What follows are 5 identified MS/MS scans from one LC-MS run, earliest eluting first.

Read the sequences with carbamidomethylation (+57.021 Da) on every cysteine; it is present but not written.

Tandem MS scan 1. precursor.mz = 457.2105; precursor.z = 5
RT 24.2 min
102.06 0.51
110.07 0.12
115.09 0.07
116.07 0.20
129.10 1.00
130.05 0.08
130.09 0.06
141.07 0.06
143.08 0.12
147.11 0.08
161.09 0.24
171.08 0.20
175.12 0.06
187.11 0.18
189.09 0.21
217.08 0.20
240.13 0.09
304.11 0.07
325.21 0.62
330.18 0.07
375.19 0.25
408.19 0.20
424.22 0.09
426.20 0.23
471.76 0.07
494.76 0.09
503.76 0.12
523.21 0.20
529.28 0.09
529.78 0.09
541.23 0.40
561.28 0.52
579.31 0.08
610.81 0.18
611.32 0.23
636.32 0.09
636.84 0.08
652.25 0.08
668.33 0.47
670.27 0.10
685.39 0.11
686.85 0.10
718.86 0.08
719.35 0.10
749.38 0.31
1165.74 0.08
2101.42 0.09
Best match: EGKEDEASTDVDEKPKETM[+15.9949]K - 0.90
Calculated mass: 2281.0268 Da; Order not fixed by the main ion series: E1-S8, E13-K14, P15-M19
Peak annotations: 102.06: a1, 129.10: y1-H2O, 130.09: y1-NH3, 147.11: y1, 304.11: internal STD, 375.19: y6++, 426.20: b4-H2O, 471.76: y8-CH4SO++, 494.76: y8-H2O++, 503.76: y8++, 529.28: y9-CH4SO++, 529.78: y9-CH4SO++ 13C, 541.23: b5-H2O, 561.28: y9++, 610.81: y10++, 636.32: y11-CH4SO++, 668.33: y11++, 670.27: b6-H2O, 685.39: y6-CH4SO, 686.85: y12-CH4SO++, 718.86: y12++, 749.38: y6

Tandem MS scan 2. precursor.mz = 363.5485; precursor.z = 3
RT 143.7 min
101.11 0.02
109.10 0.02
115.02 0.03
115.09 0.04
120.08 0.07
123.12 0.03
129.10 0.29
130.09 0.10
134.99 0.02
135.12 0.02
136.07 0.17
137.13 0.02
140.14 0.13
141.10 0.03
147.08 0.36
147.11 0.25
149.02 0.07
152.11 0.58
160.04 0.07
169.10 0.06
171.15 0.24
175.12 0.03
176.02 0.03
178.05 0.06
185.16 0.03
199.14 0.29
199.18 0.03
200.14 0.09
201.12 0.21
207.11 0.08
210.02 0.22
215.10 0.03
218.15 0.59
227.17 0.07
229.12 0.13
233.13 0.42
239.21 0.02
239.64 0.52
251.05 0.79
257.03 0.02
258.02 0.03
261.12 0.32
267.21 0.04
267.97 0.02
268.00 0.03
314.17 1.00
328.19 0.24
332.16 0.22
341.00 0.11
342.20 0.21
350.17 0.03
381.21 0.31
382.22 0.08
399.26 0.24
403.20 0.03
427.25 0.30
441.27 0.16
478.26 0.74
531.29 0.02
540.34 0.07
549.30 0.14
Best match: VVDLLAPYAK - 0.99
Calculated mass: 1087.6277 Da; Order not fixed by the main ion series: none
Peak annotations: 101.11: immonium K, 129.10: y1-H2O, 130.09: y1-NH3, 136.07: immonium Y, 141.10: internal AP-CO, 147.11: y1, 169.10: internal AP, 171.15: a2, 199.14: b2, 199.18: internal LL-CO, 200.14: y2-H2O, 201.12: y2-NH3, 215.10: internal VD, 218.15: y2, 227.17: internal LL, 229.12: internal DL, 233.13: internal PY-CO, 239.64: y4++, 261.12: internal PY, 314.17: b3, 328.19: internal VDL, 332.16: internal APY, 342.20: internal DLL, 381.21: y3, 399.26: a4, 403.20: internal APYA, 427.25: b4, 441.27: internal VDLL, 478.26: y4, 540.34: b5, 549.30: y5

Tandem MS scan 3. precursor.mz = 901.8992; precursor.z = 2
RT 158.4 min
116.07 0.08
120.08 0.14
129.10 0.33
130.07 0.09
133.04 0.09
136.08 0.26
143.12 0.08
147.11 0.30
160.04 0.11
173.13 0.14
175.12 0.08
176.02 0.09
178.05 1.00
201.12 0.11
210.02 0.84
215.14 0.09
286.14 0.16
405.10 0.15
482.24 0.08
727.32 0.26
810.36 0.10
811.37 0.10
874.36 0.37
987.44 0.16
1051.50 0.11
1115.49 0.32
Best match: VADECIQIM[+15.9949]GGMGFMK - 0.90
Calculated mass: 1801.7871 Da; Order not fixed by the main ion series: V1-D3, E4-I6, G10-M12, G13-M15
Peak annotations: 120.08: immonium F, 129.10: y1-H2O, 133.04: immonium C(cam), 143.12: a2, 147.11: y1, 286.14: b3, 405.10: internal DEC, 482.24: y4, 727.32: y7, 810.36: y8-CH4SO, 874.36: y8, 987.44: y9, 1051.50: y10-CH4SO, 1115.49: y10

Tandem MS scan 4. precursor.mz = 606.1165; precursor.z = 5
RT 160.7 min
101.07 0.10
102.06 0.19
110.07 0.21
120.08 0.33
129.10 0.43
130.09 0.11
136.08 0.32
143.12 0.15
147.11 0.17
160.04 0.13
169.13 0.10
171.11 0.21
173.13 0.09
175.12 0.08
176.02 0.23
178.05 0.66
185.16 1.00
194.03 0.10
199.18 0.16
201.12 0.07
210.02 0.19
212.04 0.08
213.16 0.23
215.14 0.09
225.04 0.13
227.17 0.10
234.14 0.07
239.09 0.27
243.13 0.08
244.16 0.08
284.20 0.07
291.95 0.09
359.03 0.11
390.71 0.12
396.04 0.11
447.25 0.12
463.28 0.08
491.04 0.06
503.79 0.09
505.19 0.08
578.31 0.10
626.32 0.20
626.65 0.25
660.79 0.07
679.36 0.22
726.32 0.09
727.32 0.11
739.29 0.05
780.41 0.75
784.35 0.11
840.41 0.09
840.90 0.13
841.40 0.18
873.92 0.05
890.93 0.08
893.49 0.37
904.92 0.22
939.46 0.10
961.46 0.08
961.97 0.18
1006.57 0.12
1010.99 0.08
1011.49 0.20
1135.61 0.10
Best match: VIGM[+15.9949]HYFSPVDKM[+15.9949]QLLEIITTDKTSK - 0.90
Calculated mass: 3025.5504 Da; Order not fixed by the main ion series: V1-I2, G3-L16, K23-T24
Peak annotations: 101.07: immonium Q, 102.06: immonium E, 110.07: immonium H, 120.08: immonium F, 129.10: y1-H2O, 130.09: y1-NH3, 136.08: immonium Y, 143.12: internal IG-CO, 147.11: y1, 171.11: internal IG, 185.16: a2, 199.18: internal LL-CO, 213.16: b2, 215.14: internal IT, 227.17: internal LL, 234.14: y2, 243.13: internal LE, 390.71: y7++, 447.25: y8++, 463.28: y4, 503.79: y9++, 578.31: y5, 679.36: y6, 780.41: y7, 893.49: y8, 1006.57: y9, 1010.99: b17++, 1135.61: y10

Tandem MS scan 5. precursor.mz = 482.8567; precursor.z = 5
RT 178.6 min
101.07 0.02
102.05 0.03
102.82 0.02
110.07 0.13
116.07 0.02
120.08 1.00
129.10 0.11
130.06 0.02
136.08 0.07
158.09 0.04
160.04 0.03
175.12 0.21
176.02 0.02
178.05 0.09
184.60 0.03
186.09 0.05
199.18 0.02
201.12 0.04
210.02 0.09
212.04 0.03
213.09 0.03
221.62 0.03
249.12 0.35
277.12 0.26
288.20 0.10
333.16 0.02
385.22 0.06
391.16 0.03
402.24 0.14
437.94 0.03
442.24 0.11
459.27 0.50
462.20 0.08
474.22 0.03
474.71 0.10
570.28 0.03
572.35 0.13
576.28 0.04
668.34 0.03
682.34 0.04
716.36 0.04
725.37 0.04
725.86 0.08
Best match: FENAFLSHVISQHQSLLGNIR - 0.90
Calculated mass: 2409.2553 Da; Order not fixed by the main ion series: F1-E2, F5-L16
Peak annotations: 101.07: immonium Q, 102.05: immonium E, 110.07: immonium H, 120.08: immonium F, 158.09: y1-NH3, 175.12: y1, 201.12: internal LS, 221.62: y4-NH3++, 249.12: a2, 277.12: b2, 288.20: y2, 333.16: internal NAF, 385.22: y3-NH3, 391.16: b3, 402.24: y3, 442.24: y4-NH3, 459.27: y4, 462.20: b4, 572.35: y5

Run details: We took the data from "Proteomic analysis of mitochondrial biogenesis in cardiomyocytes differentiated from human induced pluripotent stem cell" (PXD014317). The study's record names Homo sapiens and Mus musculus. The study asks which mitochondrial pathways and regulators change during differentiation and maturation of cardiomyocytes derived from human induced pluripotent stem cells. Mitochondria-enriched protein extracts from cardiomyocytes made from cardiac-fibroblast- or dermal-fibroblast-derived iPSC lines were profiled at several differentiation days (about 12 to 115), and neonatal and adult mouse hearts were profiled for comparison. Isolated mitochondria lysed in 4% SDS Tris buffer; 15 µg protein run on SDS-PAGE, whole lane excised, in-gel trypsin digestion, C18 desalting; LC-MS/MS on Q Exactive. Sample details: material: heart; time: adult (90 days); extract: mitochondria-enriched protein extract. Digestion enzyme: trypsin. Recorded on Q Exactive.